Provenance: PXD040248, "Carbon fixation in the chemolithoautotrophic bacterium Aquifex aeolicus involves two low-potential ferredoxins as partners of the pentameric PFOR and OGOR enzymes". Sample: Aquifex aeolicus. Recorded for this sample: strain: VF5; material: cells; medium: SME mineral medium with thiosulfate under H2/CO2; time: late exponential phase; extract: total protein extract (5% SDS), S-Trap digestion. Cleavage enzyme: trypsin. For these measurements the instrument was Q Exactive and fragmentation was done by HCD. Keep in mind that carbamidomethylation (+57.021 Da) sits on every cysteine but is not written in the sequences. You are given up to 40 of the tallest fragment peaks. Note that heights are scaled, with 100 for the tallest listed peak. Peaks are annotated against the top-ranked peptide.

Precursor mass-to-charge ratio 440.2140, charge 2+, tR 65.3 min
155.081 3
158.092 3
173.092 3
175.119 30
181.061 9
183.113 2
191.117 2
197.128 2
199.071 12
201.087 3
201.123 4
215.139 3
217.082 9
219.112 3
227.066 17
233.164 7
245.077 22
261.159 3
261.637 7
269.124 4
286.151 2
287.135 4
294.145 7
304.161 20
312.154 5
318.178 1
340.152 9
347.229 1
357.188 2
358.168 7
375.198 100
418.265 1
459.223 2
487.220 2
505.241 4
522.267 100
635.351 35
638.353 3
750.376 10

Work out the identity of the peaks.
375.198 -> y3, 522.267 -> y4, 635.351 -> y5, 175.119 -> y1, 245.077 -> b2, 304.161 -> y2, 227.066 -> b2-H2O, 750.376 -> y6, 217.082 -> a2, 340.152 -> b3-H2O, 261.637 -> y4++, 233.164 -> int(LF-CO), 287.135 -> y2-NH3, 505.241 -> y4-NH3, 158.092 -> y1-NH3, 219.112 -> int(FA), 173.092 -> int(AE-CO), 201.087 -> int(AE), 261.159 -> int(LF), 357.188 -> y3-H2O, 487.220 -> b4-H2O, 286.151 -> y2-H2O, 191.117 -> int(FA-CO), 318.178 -> y5++

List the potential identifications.
1. EDLFAER | 0.99